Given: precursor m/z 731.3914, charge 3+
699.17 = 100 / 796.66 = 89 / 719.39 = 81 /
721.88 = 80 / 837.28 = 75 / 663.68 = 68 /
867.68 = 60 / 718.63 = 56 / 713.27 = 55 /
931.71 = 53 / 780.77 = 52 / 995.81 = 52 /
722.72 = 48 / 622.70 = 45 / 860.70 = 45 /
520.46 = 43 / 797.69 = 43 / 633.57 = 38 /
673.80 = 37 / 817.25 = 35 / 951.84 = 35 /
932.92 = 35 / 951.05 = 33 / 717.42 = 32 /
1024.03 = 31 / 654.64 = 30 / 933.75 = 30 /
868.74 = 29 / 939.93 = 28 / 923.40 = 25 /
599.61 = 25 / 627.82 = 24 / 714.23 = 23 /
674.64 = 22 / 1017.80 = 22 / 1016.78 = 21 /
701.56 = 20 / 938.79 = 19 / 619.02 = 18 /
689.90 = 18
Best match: TGFWIHVDGALGAAYIPYLK (90%)
Modifications: none
Chemical formula: C107H154N24O26
Monoisotopic mass: 2191.1466 Da
Precursor error: +2.6 ppm
Explained intensity: 45%
Bond coverage: 7 of 19
Assignments:
m/z 520.46: y4
m/z 599.61: b11^2
m/z 619.02: y12^2 or b12-H2O^2
m/z 627.82: b12^2
m/z 633.57: y5
m/z 663.68: b13^2
m/z 699.17: b14^2
m/z 780.77: b15^2
m/z 796.66: y6
m/z 797.69: y6 M+1
m/z 837.28: b16^2
m/z 867.68: y7
m/z 868.74: y7 M+1
m/z 938.79: y8
m/z 995.81: y9
m/z 1017.80: y18^2

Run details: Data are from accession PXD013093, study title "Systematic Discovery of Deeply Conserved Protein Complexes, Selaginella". The sample is from Selaginella moellendorffii. Sample details: run type: fraction series; material: green tissue; extract: native protein extract, size exclusion chromatography; fraction: SEC fraction 20. Digestion protease: trypsin. The peptides were measured on Orbitrap Fusion Lumos. Low-resolution MS/MS; allow 0.5 m/z on fragment masses.